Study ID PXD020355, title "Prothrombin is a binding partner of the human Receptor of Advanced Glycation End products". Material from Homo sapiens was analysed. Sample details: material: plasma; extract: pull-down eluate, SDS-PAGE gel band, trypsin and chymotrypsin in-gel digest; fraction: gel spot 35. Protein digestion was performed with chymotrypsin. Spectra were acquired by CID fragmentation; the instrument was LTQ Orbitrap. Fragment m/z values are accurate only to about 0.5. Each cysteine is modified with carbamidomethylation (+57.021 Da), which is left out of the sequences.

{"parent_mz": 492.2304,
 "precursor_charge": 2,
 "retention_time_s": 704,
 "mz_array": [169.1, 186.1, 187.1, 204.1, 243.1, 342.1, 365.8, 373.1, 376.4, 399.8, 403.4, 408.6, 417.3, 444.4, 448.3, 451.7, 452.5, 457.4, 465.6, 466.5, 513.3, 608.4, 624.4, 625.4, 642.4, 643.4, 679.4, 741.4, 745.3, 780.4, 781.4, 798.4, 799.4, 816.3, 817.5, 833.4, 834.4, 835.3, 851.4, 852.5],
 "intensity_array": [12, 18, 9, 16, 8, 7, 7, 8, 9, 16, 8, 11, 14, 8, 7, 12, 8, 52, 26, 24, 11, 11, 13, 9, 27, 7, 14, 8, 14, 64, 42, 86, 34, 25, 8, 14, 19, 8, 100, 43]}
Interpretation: GQGVEHATAN - 0.99
Molecular formula: C39H62N14O16 | Error: -0.6 ppm | Matched intensity: 63% | Backbone bonds with an ion: 8 of 9 | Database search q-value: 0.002 | From protein: Thrombospondin-1 (THBS1, P07996) | Location: 631-640 | Protein's organism: Homo sapiens | Measured neutral mass: 982.446 Da
Labelled peaks: 851.4 b9, 798.4 y8, 780.4 b8, 852.5 b9 13C, 799.4 y8 13C, 642.4 y6, 834.4 b9-NH3, 186.1 b2, 204.1 y2, 399.8 y8^2, 679.4 b7, 833.4 b9-H2O, 169.1 b2-NH3, 608.4 b6, 513.3 y5, 376.4 y4, 243.1 b3, 741.4 y7, 835.3 b9-NH3 13C, 342.1 b4, 643.4 y6 13C